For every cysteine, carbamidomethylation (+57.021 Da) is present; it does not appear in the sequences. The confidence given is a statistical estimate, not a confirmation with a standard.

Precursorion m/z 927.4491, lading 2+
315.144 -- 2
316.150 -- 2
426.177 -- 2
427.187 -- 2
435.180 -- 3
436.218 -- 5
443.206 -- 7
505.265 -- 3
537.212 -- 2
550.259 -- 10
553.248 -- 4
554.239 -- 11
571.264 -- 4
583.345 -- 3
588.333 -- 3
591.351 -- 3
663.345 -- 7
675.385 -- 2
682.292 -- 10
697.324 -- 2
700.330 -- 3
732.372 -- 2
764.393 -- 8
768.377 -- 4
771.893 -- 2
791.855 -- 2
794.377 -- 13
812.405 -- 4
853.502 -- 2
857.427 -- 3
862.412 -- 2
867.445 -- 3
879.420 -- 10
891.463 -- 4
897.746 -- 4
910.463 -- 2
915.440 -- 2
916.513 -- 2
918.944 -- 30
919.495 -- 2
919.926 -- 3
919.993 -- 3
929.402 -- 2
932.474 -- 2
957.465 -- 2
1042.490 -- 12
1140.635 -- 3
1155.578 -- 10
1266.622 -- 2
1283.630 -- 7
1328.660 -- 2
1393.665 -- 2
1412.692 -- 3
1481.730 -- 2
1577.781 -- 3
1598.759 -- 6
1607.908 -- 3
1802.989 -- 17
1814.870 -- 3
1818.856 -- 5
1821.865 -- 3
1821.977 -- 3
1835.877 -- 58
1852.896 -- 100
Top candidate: QQWQQLYDTLNAW[+31.9898]K - 85%; alternatively anything else - 15%
PTMs: dioxidation on W13; Monoisotopic mass: 1852.8744 Da; Error: +5.0 ppm; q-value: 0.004; Protein: Eukaryotic translation initiation factor 3 subunit M (Eif3m, Q99JX4); Measured neutral mass: 1852.884 Da; Order taken from the database: Q1-W3, A12-K14
Peaks accounted for: b3-NH3 = 426.177 | y3 = 436.218 | b3 = 443.206 | y4 = 550.259 | b4-H2O = 553.248 | b4-NH3 = 554.239 | b4 = 571.264 | y5 = 663.345 | b5-NH3 = 682.292 | y6 = 764.393 | b6 = 812.405 | y7 = 879.420 | parent-NH3(2+) = 918.944 | b7-H2O = 957.465 | y8 = 1042.490 | y9 = 1155.578 | y10-NH3 = 1266.622 | y10 = 1283.630 | y11-H2O = 1393.665

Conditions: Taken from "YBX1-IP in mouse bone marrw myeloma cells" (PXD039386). The sample comes from Mus musculus. Proteins interacting with YBX1 were immunoprecipitated from total lysate of mouse bone marrow myeloma cells using a YBX1 antibody and identified by mass spectrometry. The sample: material: bone marrow myeloma cells; treatment: immunoprecipitation with anti-YBX1 antibody; extract: YBX1 immunoprecipitate, in-gel trypsin digest. Digested with trypsin. Fragmentation: CID; instrument: Q Exactive HF.